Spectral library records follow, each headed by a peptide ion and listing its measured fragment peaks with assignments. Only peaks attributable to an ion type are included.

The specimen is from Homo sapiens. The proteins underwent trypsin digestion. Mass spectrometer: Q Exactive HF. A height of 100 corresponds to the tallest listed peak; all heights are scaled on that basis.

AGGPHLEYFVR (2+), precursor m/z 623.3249
110.072 18 imm H
120.081 12 imm F
129.066 7 b2+
136.076 7 imm Y
158.093 6 a3+
175.119 64 y1+
207.125 9 int. PH-CO
223.155 5 int. HL-CO
235.119 27 int. PH
251.151 8 int. HL
257.161 10 y2-NH3+
274.188 9 y2+
292.142 9 int. GPH
349.163 6 int. GGPH
392.203 33 a5+
402.191 8 b5-H2O+
404.233 4 y3-NH3+
420.200 26 b5+
421.255 14 y3+
482.256 39 y7++
505.291 26 a6+
530.785 20 y8++
533.283 14 b6+
559.293 20 y9++
584.323 38 y4+
587.807 30 y10++
662.330 13 b7+
713.363 75 y5+
825.392 13 b8+
826.447 100 y6+
963.506 40 y7+
972.465 12 b9+
1060.574 6 y8+
Estimated confidence: 0.99